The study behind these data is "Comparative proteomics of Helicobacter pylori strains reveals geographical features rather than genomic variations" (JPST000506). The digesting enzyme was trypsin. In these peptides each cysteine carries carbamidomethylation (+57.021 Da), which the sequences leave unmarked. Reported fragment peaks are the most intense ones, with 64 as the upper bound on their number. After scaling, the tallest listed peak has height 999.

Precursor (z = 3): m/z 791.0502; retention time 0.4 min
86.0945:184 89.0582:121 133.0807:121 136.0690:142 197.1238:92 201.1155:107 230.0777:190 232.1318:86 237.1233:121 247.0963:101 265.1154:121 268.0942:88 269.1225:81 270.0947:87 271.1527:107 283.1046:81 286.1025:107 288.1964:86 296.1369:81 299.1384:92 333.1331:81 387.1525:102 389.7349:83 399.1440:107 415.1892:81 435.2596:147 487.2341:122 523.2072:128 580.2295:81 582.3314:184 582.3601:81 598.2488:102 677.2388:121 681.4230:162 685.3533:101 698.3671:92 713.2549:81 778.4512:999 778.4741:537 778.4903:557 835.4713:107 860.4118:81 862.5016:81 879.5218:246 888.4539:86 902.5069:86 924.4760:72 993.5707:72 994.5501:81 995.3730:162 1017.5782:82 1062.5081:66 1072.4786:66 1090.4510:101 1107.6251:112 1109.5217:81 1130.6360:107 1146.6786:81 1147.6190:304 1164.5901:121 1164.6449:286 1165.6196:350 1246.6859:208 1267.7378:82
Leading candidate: YTEEGNWDLVGNNTPVFFIR
ID confidence: 90%
Precursor mass error: +0.3 ppm; Matched intensity: 28%; Cleavages seen: 8 of 19; Protein match: Catalase (katA, P77872); Residues: 118-137; Organism: Helicobacter pylori; Measured neutral mass: 2370.129 Da
Assignments:
86.0945 184 L/I immonium
89.0582 121 unassigned
133.0807 121 unassigned
136.0690 142 unassigned
197.1238 92 unassigned
201.1155 107 unassigned
230.0777 190 unassigned
232.1318 86 unassigned
237.1233 121 a2+
247.0963 101 unassigned
265.1154 121 b2+
268.0942 88 unassigned
269.1225 81 unassigned
270.0947 87 unassigned
271.1527 107 unassigned
283.1046 81 unassigned
286.1025 107 unassigned
288.1964 86 unassigned
296.1369 81 unassigned
299.1384 92 unassigned
333.1331 81 unassigned
387.1525 102 unassigned
389.7349 83 y6++
399.1440 107 unassigned
415.1892 81 unassigned
435.2596 147 unassigned
487.2341 122 unassigned
523.2072 128 b4+
580.2295 81 b5+
582.3314 184 y4+
582.3601 81 unassigned
598.2488 102 unassigned
677.2388 121 b6-NH3+
681.4230 162 unassigned
685.3533 101 unassigned
698.3671 92 unassigned
713.2549 81 unassigned
778.4512 999 y6+
778.4741 537 unassigned
778.4903 557 unassigned
835.4713 107 unassigned
860.4118 81 unassigned
862.5016 81 unassigned
879.5218 246 y7+
888.4539 86 unassigned
902.5069 86 unassigned
924.4760 72 unassigned
993.5707 72 y8+
994.5501 81 unassigned
995.3730 162 b8+
1017.5782 82 unassigned
1062.5081 66 unassigned
1072.4786 66 unassigned
1090.4510 101 b9-H2O+
1107.6251 112 unassigned
1109.5217 81 unassigned
1130.6360 107 unassigned
1146.6786 81 unassigned
1147.6190 304 unassigned
1164.5901 121 unassigned
1164.6449 286 unassigned
1165.6196 350 unassigned
1246.6859 208 unassigned
1267.7378 82 unassigned